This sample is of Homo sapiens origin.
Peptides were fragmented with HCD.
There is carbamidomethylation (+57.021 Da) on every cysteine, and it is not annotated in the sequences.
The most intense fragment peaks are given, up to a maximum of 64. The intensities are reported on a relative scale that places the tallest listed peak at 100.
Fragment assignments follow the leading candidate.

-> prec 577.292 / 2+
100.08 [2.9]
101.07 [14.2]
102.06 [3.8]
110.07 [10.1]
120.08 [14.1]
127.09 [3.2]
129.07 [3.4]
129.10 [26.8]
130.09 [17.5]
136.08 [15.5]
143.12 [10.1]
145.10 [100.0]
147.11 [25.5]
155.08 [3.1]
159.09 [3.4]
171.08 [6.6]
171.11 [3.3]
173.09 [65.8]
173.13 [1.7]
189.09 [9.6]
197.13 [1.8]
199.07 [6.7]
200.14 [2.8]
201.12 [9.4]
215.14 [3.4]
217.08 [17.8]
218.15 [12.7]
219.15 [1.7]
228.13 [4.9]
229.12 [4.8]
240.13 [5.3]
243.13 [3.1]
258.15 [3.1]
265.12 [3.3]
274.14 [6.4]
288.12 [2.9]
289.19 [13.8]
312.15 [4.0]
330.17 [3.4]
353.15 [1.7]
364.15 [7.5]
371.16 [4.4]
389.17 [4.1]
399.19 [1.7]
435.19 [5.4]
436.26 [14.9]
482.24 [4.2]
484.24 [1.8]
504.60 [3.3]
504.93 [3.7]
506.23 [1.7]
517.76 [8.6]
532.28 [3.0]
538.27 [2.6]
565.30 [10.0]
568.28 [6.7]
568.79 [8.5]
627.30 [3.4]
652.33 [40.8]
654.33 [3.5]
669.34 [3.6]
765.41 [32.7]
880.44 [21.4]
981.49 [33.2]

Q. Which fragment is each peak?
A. y1+ +K (147.11); y2+ +A (218.15); y3+ +A (289.19); y4+ +F (436.26); y5+ +E (565.30); y6+ +S (652.33); y7+ +L (765.41); y8+ +D (880.44); y9+ +T (981.49); b2+ +TA (173.09); b3+ +T (274.14); b4+ +D (389.17); y1-H2O+ (129.10); y1-NH3+ (130.09); y2-H2O+ (200.14); y2-NH3+ (201.12); y9-H2O++ (482.24); y10-H2O++ (517.76); b2-H2O+ (155.08); b4-H2O+ (371.16); b5-H2O+ (484.24); a2+ (145.10); precursor-H2O++ (568.28); internal TD-CO (189.09); internal TD-H2O (199.07); internal TD (217.08); internal DL (229.12); internal ATD (288.12); internal TDL-H2O (312.15); internal TDL (330.17); internal SEF (364.15); internal SEFA (435.19); imm(E) (102.06); imm(F) (120.08); precursor-H2O++ iso1 (568.79)

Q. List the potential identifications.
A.
1. TATDLSEFAAK, almost certain, 99%

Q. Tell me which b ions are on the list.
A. b2, b3 and b4.

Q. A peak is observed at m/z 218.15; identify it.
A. Assignment for m/z 218.15: y2+, i.e. the last 2 residues (AK), charge 1+.